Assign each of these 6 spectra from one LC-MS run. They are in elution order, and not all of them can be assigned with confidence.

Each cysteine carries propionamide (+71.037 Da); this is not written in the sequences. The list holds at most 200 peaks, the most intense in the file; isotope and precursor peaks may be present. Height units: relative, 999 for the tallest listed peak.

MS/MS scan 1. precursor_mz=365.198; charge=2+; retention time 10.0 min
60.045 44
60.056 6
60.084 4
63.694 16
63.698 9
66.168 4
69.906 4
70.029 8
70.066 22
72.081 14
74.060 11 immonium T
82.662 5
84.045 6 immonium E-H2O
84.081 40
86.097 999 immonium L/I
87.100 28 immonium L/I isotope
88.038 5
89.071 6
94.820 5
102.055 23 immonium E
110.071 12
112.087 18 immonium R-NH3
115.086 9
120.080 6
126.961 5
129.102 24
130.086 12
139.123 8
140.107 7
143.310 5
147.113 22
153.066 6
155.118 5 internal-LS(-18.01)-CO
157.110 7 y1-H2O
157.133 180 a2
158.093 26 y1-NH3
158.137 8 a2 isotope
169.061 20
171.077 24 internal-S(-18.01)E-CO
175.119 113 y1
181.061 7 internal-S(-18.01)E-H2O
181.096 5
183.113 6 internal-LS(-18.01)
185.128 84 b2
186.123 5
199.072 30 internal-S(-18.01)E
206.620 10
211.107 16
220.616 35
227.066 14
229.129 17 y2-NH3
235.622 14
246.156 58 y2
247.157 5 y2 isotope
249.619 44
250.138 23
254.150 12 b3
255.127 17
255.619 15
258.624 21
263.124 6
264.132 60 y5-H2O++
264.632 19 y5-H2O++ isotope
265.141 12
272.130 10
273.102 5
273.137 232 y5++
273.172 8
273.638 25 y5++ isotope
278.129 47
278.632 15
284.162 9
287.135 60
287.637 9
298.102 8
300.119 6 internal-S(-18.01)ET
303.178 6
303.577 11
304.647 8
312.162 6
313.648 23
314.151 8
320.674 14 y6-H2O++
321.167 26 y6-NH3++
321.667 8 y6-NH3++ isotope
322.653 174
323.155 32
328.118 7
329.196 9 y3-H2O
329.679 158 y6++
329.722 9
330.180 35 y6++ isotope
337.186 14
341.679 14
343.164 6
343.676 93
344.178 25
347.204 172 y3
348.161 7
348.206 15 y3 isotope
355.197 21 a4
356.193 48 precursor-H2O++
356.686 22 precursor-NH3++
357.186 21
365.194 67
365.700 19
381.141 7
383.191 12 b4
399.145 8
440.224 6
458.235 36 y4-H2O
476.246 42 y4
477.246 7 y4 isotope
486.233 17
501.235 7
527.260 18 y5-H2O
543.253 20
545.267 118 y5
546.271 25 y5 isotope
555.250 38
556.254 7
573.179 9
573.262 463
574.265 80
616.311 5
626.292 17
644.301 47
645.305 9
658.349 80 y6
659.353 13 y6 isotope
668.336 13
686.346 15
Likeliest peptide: ALS(-18.01)ETAR (probable)
Modified residues: dehydration on S3; Formula: C30H52N10O11; Bond coverage: 6 of 6; Observed mass: 728.381 Da

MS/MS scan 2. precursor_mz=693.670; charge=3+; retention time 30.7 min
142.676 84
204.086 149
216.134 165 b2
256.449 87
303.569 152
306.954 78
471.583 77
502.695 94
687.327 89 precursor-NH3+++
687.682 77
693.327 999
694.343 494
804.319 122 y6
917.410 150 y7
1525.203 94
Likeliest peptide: SKTDQDKPFILEEHM(+15.99)DK selected as M+2 (uncertain)
Observed mass: 2077.988 Da (M+2 peak)

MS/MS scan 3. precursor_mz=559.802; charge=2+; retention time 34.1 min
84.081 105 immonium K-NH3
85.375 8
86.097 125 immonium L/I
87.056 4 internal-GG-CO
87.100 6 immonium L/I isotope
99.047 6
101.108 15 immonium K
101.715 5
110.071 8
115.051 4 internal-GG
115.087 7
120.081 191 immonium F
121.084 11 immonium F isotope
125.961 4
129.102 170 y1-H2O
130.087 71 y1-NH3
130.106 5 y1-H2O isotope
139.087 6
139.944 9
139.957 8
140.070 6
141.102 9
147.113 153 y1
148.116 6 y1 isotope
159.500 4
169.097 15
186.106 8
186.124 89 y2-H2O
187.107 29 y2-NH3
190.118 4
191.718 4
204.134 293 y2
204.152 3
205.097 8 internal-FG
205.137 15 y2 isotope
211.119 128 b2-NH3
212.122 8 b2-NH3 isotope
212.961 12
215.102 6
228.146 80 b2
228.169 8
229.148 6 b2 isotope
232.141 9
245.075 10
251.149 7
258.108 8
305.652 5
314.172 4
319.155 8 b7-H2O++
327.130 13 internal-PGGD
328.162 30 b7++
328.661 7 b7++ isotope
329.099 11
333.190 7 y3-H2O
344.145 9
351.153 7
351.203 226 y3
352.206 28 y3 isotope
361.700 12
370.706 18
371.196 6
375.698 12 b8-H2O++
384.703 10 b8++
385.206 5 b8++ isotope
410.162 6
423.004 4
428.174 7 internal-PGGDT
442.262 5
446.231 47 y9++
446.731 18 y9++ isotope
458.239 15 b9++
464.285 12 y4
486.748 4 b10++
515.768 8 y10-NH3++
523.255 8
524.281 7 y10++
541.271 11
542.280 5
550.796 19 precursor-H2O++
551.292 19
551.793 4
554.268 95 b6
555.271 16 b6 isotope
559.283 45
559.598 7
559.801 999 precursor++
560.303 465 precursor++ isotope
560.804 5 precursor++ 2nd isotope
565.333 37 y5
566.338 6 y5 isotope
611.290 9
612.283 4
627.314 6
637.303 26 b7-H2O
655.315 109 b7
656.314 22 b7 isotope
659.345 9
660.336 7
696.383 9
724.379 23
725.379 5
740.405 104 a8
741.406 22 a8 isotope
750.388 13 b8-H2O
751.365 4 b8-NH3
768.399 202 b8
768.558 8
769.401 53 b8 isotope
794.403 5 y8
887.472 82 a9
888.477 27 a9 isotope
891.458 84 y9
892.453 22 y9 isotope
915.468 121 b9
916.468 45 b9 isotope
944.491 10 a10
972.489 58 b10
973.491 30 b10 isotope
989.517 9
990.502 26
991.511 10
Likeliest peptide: ARPGGDTIFGK (secure)
Modified residues: none; Formula: C49H79N15O15; Bond coverage: 8 of 10; Observed mass: 1117.589 Da; Peptide ends: one end was not made by the enzyme

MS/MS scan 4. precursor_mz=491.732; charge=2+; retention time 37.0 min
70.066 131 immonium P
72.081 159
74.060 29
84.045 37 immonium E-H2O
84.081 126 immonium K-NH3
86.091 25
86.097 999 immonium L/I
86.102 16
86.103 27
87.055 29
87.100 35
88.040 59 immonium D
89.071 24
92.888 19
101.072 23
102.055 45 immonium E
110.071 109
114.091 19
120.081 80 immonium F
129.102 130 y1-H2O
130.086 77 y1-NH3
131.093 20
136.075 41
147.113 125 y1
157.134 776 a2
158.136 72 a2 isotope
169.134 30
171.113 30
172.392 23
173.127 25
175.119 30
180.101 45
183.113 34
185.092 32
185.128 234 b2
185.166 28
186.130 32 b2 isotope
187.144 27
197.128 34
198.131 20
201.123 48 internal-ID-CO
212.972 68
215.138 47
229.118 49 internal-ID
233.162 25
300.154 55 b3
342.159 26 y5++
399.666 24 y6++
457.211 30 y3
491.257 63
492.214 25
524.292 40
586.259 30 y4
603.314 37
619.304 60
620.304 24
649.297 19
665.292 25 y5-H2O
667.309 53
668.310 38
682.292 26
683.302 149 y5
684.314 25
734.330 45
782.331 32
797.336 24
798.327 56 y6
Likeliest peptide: AIDPEM(+31.99)FK (probable)
Modified residues: dioxidation on M6; Formula: C43H67N9O15S; Bond coverage: 5 of 7; Observed mass: 981.449 Da

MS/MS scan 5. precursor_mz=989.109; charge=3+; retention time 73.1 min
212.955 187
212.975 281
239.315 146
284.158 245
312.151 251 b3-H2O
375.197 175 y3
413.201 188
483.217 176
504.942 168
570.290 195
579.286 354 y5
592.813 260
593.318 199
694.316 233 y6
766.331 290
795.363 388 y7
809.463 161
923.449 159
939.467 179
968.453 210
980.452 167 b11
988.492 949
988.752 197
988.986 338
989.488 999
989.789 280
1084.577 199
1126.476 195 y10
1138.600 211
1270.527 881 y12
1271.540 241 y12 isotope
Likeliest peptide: ESLAPGPDAAAADELSSLGSDSETN(+0.98)GFAER (uncertain)
Observed mass: 2964.305 Da

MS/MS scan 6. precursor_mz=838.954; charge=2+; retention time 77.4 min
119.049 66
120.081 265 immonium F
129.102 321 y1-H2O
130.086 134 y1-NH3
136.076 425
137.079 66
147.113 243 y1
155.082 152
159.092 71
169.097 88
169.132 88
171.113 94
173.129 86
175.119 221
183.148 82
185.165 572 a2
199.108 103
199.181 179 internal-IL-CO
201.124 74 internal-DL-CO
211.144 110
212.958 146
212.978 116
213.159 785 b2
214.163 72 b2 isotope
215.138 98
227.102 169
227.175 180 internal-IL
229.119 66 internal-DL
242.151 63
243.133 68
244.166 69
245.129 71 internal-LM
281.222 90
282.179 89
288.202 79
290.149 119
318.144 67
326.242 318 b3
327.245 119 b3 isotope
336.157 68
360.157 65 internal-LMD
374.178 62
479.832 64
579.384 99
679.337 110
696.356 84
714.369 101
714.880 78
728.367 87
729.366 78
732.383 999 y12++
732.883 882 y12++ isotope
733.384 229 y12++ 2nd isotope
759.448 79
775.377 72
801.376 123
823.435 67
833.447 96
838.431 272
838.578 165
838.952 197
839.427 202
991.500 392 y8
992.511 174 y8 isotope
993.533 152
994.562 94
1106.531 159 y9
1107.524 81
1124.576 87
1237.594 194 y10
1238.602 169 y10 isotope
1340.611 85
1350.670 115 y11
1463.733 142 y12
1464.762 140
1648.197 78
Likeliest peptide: LVILMDPFEDDLKK selected as M+1 (probable)
Modified residues: none; Formula: C77H126N16O23S; Bond coverage: 6 of 13; Observed mass: 1675.893 Da (M+1 peak)

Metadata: The sample was taken from Bos taurus. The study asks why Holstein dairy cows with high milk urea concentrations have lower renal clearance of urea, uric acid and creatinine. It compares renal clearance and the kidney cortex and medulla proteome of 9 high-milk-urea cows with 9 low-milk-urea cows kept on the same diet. Experimental condition: strain: German Holstein; material: kidney cortex and medulla; medium: total mixed ration, 15% crude protein. The peptides come from proteins digested with trypsin. Acquired on Q Exactive HF.